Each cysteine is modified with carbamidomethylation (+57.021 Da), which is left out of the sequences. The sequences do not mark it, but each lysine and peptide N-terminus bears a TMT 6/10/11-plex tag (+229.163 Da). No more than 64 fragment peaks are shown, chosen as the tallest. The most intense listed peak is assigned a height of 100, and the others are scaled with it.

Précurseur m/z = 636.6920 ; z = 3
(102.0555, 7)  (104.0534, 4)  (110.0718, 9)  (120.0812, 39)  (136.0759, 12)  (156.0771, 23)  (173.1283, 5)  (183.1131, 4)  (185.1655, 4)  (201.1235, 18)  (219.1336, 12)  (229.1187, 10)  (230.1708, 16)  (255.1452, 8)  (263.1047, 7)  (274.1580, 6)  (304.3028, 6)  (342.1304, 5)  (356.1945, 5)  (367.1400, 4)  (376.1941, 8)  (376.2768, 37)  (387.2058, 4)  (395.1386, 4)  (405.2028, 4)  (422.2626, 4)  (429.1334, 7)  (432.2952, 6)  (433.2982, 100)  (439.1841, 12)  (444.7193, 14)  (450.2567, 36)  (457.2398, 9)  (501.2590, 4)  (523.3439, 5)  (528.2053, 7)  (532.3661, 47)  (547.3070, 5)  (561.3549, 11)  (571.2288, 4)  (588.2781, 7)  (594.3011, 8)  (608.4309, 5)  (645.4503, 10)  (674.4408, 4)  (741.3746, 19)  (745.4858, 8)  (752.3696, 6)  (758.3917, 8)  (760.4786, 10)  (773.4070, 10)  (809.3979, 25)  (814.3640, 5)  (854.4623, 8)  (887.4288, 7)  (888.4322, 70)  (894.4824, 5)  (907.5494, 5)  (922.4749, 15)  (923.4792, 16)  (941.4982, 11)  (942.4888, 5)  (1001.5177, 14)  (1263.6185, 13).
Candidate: GYPPEDIFN(deam)LVGK [0.99]
Mods: deamidation on N9
Intensity explained: 59%
Bonds covered: 10 of 12
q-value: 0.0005
Order not fixed by the main ion series: G1-Y2, P4-E5
Fragment ions: 102.06 -> imm(E), 120.08 -> imm(F), 136.08 -> imm(Y), 201.12 -> internal DI-CO, 229.12 -> internal DI, 230.17 -> intact tag, 263.10 -> internal FN(deam), 342.13 -> internal PED, 376.28 -> y(1), 422.26 -> a(2), 433.30 -> y(2), 439.18 -> internal PPED, 450.26 -> b(2), 532.37 -> y(3), 547.31 -> b(3), 645.45 -> y(4), 760.48 -> y(5), 773.41 -> b(5), 888.43 -> b(6), 907.55 -> y(6), 1001.52 -> b(7), 1263.62 -> b(9)

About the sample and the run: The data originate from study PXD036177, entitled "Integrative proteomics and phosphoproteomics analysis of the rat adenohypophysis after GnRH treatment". The material is from Rattus norvegicus. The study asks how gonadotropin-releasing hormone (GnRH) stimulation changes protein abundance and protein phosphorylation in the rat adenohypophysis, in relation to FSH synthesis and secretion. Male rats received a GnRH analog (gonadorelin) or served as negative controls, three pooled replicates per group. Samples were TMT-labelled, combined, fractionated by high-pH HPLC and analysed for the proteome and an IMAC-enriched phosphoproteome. Sample details: material: adenohypophysis; multiplexed conditions: negative control and GnRH (gonadorelin) treated. Peptides were produced with trypsin as the protease. Fragment spectra were generated by HCD and measured on Q Exactive HF.